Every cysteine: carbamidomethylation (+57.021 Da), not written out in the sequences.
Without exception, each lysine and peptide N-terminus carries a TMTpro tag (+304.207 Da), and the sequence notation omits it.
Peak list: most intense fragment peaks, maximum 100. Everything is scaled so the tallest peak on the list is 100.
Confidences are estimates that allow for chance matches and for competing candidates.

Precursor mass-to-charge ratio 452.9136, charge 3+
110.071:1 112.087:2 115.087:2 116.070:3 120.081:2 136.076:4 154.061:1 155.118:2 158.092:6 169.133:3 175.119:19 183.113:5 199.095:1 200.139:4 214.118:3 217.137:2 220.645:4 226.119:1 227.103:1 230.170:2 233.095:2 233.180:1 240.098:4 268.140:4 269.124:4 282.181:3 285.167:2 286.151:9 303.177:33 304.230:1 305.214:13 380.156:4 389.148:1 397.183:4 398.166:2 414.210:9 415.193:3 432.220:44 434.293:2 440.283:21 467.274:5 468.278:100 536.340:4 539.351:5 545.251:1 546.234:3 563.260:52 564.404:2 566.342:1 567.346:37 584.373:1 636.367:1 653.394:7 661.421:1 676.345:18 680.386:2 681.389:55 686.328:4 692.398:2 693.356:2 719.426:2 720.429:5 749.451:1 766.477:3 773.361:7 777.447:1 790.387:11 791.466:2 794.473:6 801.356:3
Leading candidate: YVNLMEQR
Match confidence: 0.99
Modifications: only the fixed ones | Molecular formula: C53[13C]7H98N14[15N]2O17S | Precursor error: -0.2 ppm | Share of listed intensity explained: 82% | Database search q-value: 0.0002 | Organism: Rattus norvegicus
What each peak is:
| m/z | ion |
|---|---|
| 112.087 | Imm-R-NH3 |
| 136.076 | Imm-Y |
| 158.092 | y1-NH3 |
| 175.119 | y1 |
| 214.118 | internal VN |
| 226.119 | y5³⁺ |
| 285.167 | y2-H2O |
| 286.151 | y2-NH3 |
| 303.177 | y2 |
| 305.214 | tag ion |
| 389.148 | internal MEQ |
| 414.210 | y3-H2O |
| 415.193 | y3-NH3 |
| 432.220 | y3 |
| 440.283 | a1 |
| 468.278 | b1 |
| 539.351 | a2 |
| 545.251 | y4-H2O |
| 546.234 | y4-NH3 |
| 563.260 | y4 |
| 567.346 | b2 |
| 653.394 | a3 |
| 676.345 | y5 |
| 681.389 | b3 |
| 766.477 | a4 |
| 773.361 | y6-NH3 |
| 777.447 | b4-NH3 |
| 790.387 | y6 |
| 794.473 | b4 |

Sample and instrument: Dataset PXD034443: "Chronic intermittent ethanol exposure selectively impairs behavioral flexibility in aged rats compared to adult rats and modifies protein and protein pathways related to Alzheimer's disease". The analysed material came from Rattus norvegicus. Experimental condition: material: hippocampus; time: aged (70 weeks old at start); tmt mix: ethanol gavage and water gavage rats; fraction: 6. The protease here was trypsin. Spectrometer: Q Exactive HF.